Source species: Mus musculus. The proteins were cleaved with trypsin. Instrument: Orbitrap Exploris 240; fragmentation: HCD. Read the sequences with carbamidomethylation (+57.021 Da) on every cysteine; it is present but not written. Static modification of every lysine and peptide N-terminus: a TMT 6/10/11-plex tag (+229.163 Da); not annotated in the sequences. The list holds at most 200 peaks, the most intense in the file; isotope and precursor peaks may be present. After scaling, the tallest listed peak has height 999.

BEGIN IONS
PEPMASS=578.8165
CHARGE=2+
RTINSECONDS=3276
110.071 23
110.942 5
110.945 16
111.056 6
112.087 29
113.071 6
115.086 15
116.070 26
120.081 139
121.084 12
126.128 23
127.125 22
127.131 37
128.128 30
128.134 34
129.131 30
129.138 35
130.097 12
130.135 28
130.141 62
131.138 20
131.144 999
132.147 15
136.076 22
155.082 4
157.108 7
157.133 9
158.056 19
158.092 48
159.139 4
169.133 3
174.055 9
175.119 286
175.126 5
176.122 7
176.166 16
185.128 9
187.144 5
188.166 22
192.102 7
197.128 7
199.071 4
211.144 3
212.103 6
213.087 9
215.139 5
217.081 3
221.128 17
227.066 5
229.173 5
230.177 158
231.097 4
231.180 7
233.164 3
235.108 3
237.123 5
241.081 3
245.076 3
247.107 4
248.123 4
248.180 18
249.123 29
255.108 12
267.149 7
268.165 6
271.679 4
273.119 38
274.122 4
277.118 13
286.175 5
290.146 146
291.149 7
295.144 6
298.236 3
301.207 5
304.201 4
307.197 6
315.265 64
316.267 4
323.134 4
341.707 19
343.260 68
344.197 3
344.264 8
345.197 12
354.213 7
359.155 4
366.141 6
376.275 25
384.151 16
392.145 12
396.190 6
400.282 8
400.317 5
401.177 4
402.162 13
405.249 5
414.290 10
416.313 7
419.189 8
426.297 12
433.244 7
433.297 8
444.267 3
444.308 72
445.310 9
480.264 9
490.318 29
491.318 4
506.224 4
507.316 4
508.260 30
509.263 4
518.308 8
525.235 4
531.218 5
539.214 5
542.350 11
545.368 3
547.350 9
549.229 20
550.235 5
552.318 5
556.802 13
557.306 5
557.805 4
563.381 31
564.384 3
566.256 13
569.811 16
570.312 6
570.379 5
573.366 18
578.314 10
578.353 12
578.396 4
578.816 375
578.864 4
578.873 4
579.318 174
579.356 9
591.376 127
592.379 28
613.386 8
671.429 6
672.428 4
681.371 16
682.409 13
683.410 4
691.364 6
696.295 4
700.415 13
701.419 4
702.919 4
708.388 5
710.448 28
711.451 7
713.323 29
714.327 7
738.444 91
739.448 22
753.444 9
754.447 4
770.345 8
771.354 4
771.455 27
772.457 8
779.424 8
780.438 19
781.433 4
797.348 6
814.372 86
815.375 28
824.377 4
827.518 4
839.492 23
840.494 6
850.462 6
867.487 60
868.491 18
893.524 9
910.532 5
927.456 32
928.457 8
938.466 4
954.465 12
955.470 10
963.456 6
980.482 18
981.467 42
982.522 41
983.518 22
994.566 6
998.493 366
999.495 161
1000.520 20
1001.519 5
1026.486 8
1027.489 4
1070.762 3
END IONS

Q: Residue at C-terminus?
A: Residue: arginine (R).

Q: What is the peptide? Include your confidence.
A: {"ITFFEDR": "good"}

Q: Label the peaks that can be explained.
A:
  112.087 imm(R-NH3)
  120.081 imm(F)
  121.084 imm(F) M+1
  126.128 reporter
  127.125 reporter
  127.131 reporter
  128.128 reporter
  128.134 reporter
  129.131 reporter
  129.138 reporter
  130.135 reporter
  130.141 reporter
  131.138 reporter
  131.144 reporter
  132.147 reporter M+1
  157.108 y_1-H2O
  158.092 y_1-NH3
  175.119 y_1
  176.122 y_1 M+1
  217.081 internal ED-CO
  221.128 internal TF-CO
  227.066 internal ED-H2O
  245.076 internal ED
  249.123 internal TF
  267.149 internal FF-CO
  273.119 y_2-NH3
  274.122 y_2-NH3 M+1
  277.118 internal FE
  290.146 y_2
  291.149 y_2 M+1
  295.144 internal FF
  315.265 a_1
  316.267 a_1 M+1
  343.260 b_1
  344.264 b_1 M+1
  392.145 internal FED
  396.190 internal TFF
  401.177 y_3-H2O
  402.162 y_3-NH3
  416.313 a_2
  419.189 y_3
  426.297 b_2-H2O
  444.308 b_2
  445.310 b_2 M+1
  525.235 internal TFFE
  539.214 internal FFED
  549.229 y_4-NH3
  550.235 y_4-NH3 M+1
  563.381 a_3
  564.384 a_3 M+1
  566.256 y_4
  569.811 prec-H2O²⁺
  570.312 prec-H2O²⁺ M+1
  573.366 b_3-H2O
  578.816 prec²⁺
  579.318 prec²⁺ M+1
  591.376 b_3
  592.379 b_3 M+1
  696.295 y_5-NH3
  710.448 a_4
  711.451 a_4 M+1
  713.323 y_5
  714.327 y_5 M+1
  738.444 b_4
  739.448 b_4 M+1
  797.348 y_6-NH3
  814.372 y_6
  815.375 y_6 M+1
  839.492 a_5
  840.494 a_5 M+1
  867.487 b_5
  868.491 b_5 M+1
  982.522 b_6
  983.518 b_6 M+1

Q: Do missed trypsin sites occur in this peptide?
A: The peptide contains none.